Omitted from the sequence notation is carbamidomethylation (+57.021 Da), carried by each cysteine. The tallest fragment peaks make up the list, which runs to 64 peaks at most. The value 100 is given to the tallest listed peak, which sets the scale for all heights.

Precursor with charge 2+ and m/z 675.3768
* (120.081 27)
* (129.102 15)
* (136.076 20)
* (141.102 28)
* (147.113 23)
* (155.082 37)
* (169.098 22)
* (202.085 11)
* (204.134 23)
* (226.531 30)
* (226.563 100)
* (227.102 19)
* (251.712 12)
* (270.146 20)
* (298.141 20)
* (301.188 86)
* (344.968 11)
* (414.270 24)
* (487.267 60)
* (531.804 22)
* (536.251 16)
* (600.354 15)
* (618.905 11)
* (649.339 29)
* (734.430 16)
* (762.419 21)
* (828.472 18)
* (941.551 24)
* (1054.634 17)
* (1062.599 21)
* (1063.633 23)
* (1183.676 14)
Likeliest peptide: SSLPGFSFLLPGK
Chance of being right: 0.90
Calculated monoisotopic mass: 1348.7391 Da
Error: -0.0 ppm
Intensity explained: 37%
Backbone bonds with an ion: 5 of 12
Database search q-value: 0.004
Protein: Uncharacterized protein (FOMPIDRAFT_1116789, S8FY17)
Protein positions: 201-213
Order not fixed by the main ion series: S1-L3, P4-L9
Assignments:
* 120.08 = Imm-F
* 129.10 = y1-H2O+
* 147.11 = y1+
* 204.13 = y2+
* 270.15 = b3-H2O+
* 301.19 = y3+
* 414.27 = y4+
* 531.80 = y10++
* 536.25 = internal PGFSF
* 649.34 = internal PGFSFL
* 1062.60 = y10+

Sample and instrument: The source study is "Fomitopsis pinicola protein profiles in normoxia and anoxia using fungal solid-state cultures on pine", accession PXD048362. Organism: Fomitopsis pinicola. Proteolytic enzyme: trypsin. MS/MS acquired on Orbitrap Exploris 480.